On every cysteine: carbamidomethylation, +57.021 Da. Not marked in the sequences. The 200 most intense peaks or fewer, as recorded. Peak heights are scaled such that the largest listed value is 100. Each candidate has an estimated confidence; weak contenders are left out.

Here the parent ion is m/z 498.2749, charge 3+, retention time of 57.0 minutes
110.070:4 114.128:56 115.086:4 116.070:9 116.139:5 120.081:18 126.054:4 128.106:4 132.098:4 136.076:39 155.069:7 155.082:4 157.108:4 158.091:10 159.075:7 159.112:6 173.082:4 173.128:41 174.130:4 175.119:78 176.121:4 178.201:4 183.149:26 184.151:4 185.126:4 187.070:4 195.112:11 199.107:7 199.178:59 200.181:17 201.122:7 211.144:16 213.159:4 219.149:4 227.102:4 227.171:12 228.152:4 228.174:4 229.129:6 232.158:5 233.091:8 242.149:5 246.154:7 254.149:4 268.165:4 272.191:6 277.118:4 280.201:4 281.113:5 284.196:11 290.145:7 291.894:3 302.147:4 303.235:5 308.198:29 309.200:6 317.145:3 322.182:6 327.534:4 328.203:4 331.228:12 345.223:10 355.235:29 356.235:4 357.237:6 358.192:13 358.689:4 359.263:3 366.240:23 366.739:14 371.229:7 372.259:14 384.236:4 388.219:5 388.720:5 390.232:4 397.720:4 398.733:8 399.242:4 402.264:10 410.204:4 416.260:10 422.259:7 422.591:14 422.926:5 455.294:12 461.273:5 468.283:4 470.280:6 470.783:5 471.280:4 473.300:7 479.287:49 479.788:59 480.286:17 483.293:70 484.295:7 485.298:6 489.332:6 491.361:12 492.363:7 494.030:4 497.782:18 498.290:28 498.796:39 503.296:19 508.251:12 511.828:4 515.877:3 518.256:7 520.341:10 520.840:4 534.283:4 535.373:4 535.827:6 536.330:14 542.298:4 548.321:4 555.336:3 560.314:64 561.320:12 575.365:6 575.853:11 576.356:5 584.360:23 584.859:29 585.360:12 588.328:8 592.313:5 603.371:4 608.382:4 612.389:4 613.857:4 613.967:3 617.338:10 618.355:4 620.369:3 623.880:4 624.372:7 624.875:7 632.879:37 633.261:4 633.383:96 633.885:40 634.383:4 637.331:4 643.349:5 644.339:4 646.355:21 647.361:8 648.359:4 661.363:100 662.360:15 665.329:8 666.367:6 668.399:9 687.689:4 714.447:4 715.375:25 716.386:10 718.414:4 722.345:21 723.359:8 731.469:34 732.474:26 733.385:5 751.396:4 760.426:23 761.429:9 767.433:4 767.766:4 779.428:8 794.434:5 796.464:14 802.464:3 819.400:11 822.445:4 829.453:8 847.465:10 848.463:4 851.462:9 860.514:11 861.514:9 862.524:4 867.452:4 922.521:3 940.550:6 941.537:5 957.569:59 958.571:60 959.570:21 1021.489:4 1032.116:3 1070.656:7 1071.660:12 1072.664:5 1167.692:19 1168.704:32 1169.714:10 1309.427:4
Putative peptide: (+28.03)-IAAAQYSVTGSAVAR - strong
Mods: dimethylation on the N-terminus
Molecular formula: C65H109N19O21
Monoisotopic mass: 1491.8045 Da
Mass error: -1.1 ppm
Bonds covered: 13 of 14
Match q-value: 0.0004
Neutral mass: 1491.803 Da
Order not shown by the fragments: I1-A2
Assigned peaks:
114.128 a1
136.076 imm Y
157.108 y1-H2O
158.091 y1-NH3
175.119 y1
176.121 y1 isotope
213.159 b2
229.129 y2-NH3
242.149 int AVA
246.154 y2
284.196 b3
317.145 int TGSA
322.182 y7-H2O++
328.203 y3-NH3
345.223 y3
355.235 b4
356.235 b4 isotope
416.260 y4
455.294 a5
483.293 b5
484.295 b5 isotope
503.296 y5
542.298 y6-H2O
560.314 y6
561.320 y6 isotope
643.349 y7-H2O
644.339 y7-NH3
646.355 b6
647.361 b6 isotope
648.359 b6 2nd isotope
661.363 y7
715.375 b7-H2O
733.385 b7
760.426 y8
761.429 y8 isotope
829.453 y9-H2O
847.465 y9
848.463 y9 isotope

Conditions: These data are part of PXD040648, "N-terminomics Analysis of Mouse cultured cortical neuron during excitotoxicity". Taxon: Mus musculus. Experimental condition: strain: C57BL/6; material: primary cortical neurons (embryonic, 7 days in vitro); medium: neurobasal medium with B27; extract: N-terminal peptide enrichment (TAILS); fraction: fraction 1. The digest was prepared with trypsin. Fragmentation: HCD; instrument: LTQ Orbitrap.